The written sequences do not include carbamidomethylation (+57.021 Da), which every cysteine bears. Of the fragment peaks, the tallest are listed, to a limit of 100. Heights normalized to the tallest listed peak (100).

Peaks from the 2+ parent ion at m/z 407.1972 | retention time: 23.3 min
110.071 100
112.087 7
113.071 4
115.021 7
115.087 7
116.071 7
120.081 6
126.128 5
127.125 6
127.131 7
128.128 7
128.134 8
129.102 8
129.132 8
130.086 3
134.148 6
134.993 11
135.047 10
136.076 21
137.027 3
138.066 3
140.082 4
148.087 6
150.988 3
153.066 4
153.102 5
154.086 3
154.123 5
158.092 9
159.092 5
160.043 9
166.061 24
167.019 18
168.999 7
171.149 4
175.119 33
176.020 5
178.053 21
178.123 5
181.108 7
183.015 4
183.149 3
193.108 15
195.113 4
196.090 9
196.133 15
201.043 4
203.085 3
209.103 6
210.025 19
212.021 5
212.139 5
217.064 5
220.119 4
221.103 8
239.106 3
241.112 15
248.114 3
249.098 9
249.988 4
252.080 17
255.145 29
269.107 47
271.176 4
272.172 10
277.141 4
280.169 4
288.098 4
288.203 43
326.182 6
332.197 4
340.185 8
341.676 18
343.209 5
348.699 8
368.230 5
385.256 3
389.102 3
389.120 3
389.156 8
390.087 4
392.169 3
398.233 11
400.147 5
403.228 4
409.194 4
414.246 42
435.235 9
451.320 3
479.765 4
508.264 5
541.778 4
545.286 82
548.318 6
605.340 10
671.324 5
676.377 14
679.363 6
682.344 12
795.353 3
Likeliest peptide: MHMAAPR
How sure: confident, 99%
Other contenders: none
Modifications: none
Elemental formula: C33H56N12O8S2
Theoretical neutral mass: 812.3785 Da
Matched intensity: 41%
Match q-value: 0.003
Protein's organism: Mus musculus
Residues whose order the peaks leave open: none
Matched peaks:
| m/z | ion |
|---|---|
| 110.071 | imm H |
| 545.286 | y5 |
| 269.107 | b2 |
| 414.246 | y4 |
| 175.119 | y1 |
| 255.145 | y2-NH3 |
| 341.676 | y6^2+ |
| 241.112 | a2 |
| 682.344 | y6 |
| 272.172 | y2 |
| 158.092 | y1-NH3 |
| 112.087 | imm R-NH3 |
| 326.182 | y3-NH3 |
| 400.147 | b3 |
| 343.209 | y3 |

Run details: Organisms in this study: Acyrthosiphon pisum and Mus musculus. Experimental condition: material: tissue membrane protein fraction (pooled TMT mix of six tissues); tmt channels: kidney, heart, brain, liver, brown adipose tissue, white adipose tissue (2 replicates each), tissue mixture; extract: SDC-ACE enriched de-palmitoylated peptides; method: TMTpro labelling, high pH RP fractionation, Orbitrap Exploris 480, HCD; fraction: high pH fraction 01. Protein cleavage by trypsin. Method used for fragmentation: HCD.